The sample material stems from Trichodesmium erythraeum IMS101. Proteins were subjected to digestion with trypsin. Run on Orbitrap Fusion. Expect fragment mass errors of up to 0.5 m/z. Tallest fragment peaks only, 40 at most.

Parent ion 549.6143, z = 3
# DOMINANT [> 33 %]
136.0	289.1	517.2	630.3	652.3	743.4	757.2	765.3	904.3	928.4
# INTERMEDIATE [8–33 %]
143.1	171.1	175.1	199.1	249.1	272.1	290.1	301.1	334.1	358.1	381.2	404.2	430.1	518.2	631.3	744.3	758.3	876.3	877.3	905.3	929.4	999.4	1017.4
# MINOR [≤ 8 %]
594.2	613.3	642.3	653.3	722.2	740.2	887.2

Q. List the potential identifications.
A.
* YHGLGNDFILIDNR: confident

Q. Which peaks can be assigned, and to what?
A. 175.1 = y(1)+ +R, 289.1 = y(2)+ +N, 404.2 = y(3)+ +D, 517.2 = y(4)+ +I, 630.3 = y(5)+ +L, 743.4 = y(6)+ +I, 301.1 = b(2)+ +YH, 358.1 = b(3)+ +G, 642.3 = b(6)+ +LGN, 757.2 = b(7)+ +D, 904.3 = b(8)+ +F, 1017.4 = b(9)+ +I, 272.1 = y(2)-NH3+, 740.2 = b(7)-NH3+, 887.2 = b(8)-NH3+, 999.4 = b(9)-H2O+, 136.0 = imm(Y), 518.2 = y(4)+ isotope, 631.3 = y(5)+ isotope, 744.3 = y(6)+ isotope, 758.3 = b(7)+ isotope, 905.3 = b(8)+ isotope

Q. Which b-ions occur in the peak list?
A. b2, b3, b6, b7, b8 and b9.

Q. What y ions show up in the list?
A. y1, y2, y3, y4, y5 and y6.

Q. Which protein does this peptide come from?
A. Diaminopimelate epimerase (dapF, Q116P1), residues 8 to 21.

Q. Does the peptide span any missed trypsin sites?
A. Zero.